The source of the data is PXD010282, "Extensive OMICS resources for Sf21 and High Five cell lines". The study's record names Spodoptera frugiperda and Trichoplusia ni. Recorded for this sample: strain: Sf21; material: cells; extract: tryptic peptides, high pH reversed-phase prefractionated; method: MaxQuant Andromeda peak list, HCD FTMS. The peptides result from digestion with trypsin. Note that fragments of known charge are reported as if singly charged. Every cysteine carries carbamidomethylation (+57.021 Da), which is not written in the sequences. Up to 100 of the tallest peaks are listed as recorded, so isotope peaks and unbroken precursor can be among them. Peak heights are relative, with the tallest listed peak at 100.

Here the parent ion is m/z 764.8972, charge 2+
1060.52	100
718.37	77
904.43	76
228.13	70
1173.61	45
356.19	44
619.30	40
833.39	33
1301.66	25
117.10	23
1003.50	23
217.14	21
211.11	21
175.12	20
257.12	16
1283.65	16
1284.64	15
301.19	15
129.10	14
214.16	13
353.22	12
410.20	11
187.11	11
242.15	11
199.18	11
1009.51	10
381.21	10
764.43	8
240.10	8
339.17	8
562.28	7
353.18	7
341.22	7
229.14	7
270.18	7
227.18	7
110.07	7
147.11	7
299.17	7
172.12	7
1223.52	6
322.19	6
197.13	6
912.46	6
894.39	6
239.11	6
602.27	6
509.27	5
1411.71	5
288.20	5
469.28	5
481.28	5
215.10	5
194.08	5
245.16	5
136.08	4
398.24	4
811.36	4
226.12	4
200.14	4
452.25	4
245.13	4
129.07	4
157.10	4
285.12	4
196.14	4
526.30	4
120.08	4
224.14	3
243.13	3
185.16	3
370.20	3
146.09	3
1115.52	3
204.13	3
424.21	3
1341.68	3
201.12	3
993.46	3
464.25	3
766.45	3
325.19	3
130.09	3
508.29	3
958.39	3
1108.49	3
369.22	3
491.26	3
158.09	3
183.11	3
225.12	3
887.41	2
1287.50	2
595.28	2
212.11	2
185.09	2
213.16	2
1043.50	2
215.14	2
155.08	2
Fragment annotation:
- 1060.52: y11
- 718.37: y7
- 904.43: y9
- 228.13: b2
- 1173.61: y12
- 356.19: b3
- 619.30: y6
- 833.39: y8
- 1301.66: y13
- 1003.50: y10
- 211.11: b2-17
- 175.12: y1
- 257.12: internal QQ
- 1283.65: y13-18
- 1284.64: y13-17
- 129.10: internal GV-28
- 214.16: internal QL-28
- 187.11: internal DV-28
- 242.15: internal QL
- 339.17: b3-17
- 562.28: y5
- 341.22: internal LGVA
- 229.14: b2+i
- 299.17: internal QLG
- 602.27: y6-17
- 509.27: b5-17
- 1411.71: y14-18
- 288.20: y2
- 469.28: b4
- 215.10: internal DV
- 200.14: a2
- 452.25: b4-17
- 157.10: internal GV
- 526.30: b5
- 508.29: b5-18
- 158.09: y1-17
- 887.41: y9-17
- 212.11: b2-17+i
- 1043.50: y11-17
Match: VQQLGVADVGGGCLR, probability 99%
Molecular formula: C63H109N21O21S | Calculated monoisotopic mass: 1527.7828 Da | Mass error: -1.9 ppm | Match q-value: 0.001 | Order taken from the database: V1-Q2, G11-C13